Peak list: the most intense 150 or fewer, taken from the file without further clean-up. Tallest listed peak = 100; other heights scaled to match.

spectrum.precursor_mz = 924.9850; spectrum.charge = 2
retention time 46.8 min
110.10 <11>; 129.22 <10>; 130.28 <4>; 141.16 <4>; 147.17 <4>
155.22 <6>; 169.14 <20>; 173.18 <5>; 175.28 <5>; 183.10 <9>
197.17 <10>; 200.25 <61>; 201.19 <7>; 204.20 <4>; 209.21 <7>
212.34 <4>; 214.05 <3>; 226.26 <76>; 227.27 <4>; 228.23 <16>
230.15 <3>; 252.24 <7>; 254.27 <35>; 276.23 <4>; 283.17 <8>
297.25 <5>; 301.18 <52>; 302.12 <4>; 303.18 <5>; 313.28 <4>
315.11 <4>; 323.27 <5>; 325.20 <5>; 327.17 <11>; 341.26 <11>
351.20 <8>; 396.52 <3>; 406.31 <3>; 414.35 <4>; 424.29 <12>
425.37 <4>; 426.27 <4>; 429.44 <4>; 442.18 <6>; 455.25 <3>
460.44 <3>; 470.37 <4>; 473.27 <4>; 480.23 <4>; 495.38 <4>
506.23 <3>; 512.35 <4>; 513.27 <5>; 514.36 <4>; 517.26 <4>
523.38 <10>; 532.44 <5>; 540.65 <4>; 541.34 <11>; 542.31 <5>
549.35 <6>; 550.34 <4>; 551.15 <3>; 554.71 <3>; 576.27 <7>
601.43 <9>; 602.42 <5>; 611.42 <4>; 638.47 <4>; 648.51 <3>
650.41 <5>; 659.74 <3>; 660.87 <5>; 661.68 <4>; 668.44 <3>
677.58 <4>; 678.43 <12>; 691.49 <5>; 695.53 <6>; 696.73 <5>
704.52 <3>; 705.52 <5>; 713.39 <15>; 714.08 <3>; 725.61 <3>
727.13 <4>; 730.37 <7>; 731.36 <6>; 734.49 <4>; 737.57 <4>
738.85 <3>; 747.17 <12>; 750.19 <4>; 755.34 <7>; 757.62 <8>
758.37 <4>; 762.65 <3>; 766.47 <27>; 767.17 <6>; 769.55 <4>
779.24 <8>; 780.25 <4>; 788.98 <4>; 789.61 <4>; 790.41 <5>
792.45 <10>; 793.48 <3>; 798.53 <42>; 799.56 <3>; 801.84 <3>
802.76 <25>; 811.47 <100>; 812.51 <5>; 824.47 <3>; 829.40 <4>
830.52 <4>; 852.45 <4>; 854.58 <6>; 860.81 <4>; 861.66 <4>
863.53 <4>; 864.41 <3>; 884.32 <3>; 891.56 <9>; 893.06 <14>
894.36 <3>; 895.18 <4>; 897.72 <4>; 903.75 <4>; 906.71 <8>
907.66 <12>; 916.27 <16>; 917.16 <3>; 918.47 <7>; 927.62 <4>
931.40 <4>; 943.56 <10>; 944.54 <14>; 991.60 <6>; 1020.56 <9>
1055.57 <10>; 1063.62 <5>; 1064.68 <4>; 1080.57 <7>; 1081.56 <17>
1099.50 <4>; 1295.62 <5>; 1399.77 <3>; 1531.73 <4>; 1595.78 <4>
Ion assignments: none
Top candidate: not identified

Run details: Experimental condition: organism: Salmonella enterica serovar Typhimurium; material: cells; medium: M9CA medium with glucose. The protease here was trypsin. Mass spectrometer used: Orbitrap Fusion Lumos. Low-resolution MS/MS; allow 0.5 m/z on fragment masses.